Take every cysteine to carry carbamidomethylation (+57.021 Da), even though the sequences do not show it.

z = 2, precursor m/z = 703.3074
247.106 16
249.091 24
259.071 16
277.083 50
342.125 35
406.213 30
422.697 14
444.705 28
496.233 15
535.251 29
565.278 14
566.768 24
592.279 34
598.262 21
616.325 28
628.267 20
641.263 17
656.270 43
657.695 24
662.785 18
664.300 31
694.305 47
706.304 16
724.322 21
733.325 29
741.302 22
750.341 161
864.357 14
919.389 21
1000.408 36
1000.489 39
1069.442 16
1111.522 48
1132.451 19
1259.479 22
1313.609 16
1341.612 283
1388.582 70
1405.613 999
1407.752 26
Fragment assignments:
y3: 406.213
y4: 535.251
y6: 750.341
y8: 1000.489
y9 2+: 565.278
b2: 277.083
b5: 656.270
b8: 1000.408
b10: 1259.479
y6-NH3: 733.325
y9-H2O: 1111.522
b2-H2O: 259.071
a2: 249.091
prec-H2O 2+: 694.305
prec: 1405.613
Leading candidate: M(+15.99)EELHSQEMQK
Confidence: 99%
Elemental formula: C56H92N16O22S2
Mass error: -0.8 ppm
Share of listed intensity explained: 65%
Cleavages seen: 6 of 10
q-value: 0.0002
Source protein: Splicing factor, proline- and glutamine-rich (Sfpq, Q8VIJ6)
Location: 541-551
Measured neutral mass: 1404.600 Da
Order taken from the database: M1-E2, L4-H5, S6-Q7, M9-Q10

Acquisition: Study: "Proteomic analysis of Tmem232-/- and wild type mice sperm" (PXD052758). Sample species: Mus musculus. The study asks how loss of the transmembrane protein TMEM232 causes immotile, malformed sperm and male infertility in mice. Sperm from caudal epididymides of three Tmem232 knockout and three wild-type adult mice were compared by TMT-labelled quantitative proteomics. Recorded for this sample: material: sperm from caudal epididymis; time: 8 weeks old; multiplexed genotypes: Tmem232 knockout and wild type. For digestion, trypsin was used. Instrument = timsTOF Pro. Note that fragments of known charge are reported as if singly charged.